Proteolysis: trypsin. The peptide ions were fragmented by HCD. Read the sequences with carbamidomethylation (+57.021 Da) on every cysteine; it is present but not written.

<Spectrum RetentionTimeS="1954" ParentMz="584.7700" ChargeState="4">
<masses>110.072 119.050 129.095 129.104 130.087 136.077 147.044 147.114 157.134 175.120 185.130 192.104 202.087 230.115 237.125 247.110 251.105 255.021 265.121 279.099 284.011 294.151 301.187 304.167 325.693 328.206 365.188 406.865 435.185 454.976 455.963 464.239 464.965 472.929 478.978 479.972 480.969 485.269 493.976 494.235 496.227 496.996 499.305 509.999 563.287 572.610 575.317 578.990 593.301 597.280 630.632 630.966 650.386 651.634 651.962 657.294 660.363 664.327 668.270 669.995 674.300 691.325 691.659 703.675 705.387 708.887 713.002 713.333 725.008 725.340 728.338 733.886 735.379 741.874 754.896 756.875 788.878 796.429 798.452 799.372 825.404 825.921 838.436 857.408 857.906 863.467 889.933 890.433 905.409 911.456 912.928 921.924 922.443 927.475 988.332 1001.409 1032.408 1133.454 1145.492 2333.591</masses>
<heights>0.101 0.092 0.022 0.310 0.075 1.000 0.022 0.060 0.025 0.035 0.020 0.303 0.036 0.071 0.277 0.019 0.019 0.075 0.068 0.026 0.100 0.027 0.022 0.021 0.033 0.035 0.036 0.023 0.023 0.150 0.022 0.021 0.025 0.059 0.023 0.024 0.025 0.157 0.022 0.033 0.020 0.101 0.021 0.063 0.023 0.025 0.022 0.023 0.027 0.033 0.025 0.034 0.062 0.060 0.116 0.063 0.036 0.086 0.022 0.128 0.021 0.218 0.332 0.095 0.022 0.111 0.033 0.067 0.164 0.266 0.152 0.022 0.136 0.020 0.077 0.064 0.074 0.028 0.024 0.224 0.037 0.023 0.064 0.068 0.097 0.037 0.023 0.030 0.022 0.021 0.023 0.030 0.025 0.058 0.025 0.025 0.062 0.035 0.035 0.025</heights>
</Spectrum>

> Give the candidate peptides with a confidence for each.
- YTTQEHGDYSNIKAAYEAM(ox)K (confidence 90%)

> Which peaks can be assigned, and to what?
{"imm. H": 110.072, "y1-18": 129.104, "y1-17": 130.087, "imm. Y": 136.077, "y1": 147.114, "a2": 237.125, "b2-18": 247.110, "b2": 265.121, "y2": 294.151, "y3": 365.188, "y8^2+": 464.239, "y4": 494.235, "y5-64": 593.301, "y5": 657.294, "y18^3+": 691.325, "y18^3+ isotope": 691.659, "y19^3+": 725.008, "y19^3+ isotope": 725.340, "y6": 728.338, "y7-64": 735.379, "y14-64^2+": 756.875, "y14^2+": 788.878, "y7": 799.372, "y15-64^2+": 825.404, "y15^2+": 857.408, "y15^2+ isotope": 857.906, "y8-64": 863.467, "b16-18^2+": 912.928, "b16^2+": 921.924, "y8": 927.475}

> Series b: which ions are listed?
b2 and b16.

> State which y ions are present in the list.
y1, y2, y3, y4, y5, y6, y7, y8, y14, y15, y18 and y19.

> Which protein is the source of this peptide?
Spermatogenesis-associated protein 13 (SPATA13, Q96N96), residues 396 to 415.

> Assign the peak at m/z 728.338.
The peak at m/z 728.338 belongs to y6, i.e. the last 6 residues (AYEAMK), charge 1+.